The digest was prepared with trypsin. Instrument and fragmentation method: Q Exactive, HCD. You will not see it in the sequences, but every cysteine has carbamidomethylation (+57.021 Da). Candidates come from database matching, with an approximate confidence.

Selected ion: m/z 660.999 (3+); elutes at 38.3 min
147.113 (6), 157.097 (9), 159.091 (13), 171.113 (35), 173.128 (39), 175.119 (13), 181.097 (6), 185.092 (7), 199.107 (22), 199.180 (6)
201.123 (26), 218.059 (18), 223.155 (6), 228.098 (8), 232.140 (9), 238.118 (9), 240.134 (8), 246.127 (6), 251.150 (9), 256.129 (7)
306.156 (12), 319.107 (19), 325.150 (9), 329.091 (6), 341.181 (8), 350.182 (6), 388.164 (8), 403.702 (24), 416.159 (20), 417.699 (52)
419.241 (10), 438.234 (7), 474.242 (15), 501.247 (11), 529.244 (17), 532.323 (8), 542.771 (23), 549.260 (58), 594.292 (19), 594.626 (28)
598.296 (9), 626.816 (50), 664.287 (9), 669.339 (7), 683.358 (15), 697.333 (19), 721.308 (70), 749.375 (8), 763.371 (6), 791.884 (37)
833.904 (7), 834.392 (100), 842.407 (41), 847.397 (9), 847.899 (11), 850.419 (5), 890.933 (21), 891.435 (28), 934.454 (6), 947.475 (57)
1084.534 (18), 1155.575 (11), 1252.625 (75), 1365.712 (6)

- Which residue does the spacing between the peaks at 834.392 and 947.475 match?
  The spacing of 113.083 matches leucine or isoleucine (L/I), whose residue mass is 113.084.

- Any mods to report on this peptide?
  No, none.

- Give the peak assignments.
  175.119	y1
232.140	y2
549.260	y4
664.287	y5
721.308	y6
834.392	y7
417.699	y7^2+
947.475	y8
474.242	y8^2+
1084.534	y9
542.771	y9^2+
1155.575	y10
1252.625	y11
626.816	y11^2+
1365.712	y12
683.358	y12^2+
763.371	y13^2+
791.884	y14^2+
842.407	y15^2+
890.933	y16^2+
594.292	y16^3+
934.454	y17^2+
201.123	b2
438.234	b5-18
173.128	a2
157.097	int SP-28
171.113	int LG
181.097	int PT-18
185.092	int SP
199.107	int PT
218.059	int GC
223.155	int HL-28
238.118	int PTG-18
251.150	int HL
256.129	int PTG
306.156	int PAH
319.107	int TGC
416.159	int PTGC
419.241	int LPAH
529.244	int PTGCL
532.323	int PAHLL
159.091	immonium W
594.626	y16^3+ isotope
891.435	y16^2+ isotope

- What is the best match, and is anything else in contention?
  ISPTGCLPAHLLGDMWGR
Confidence in the match: very high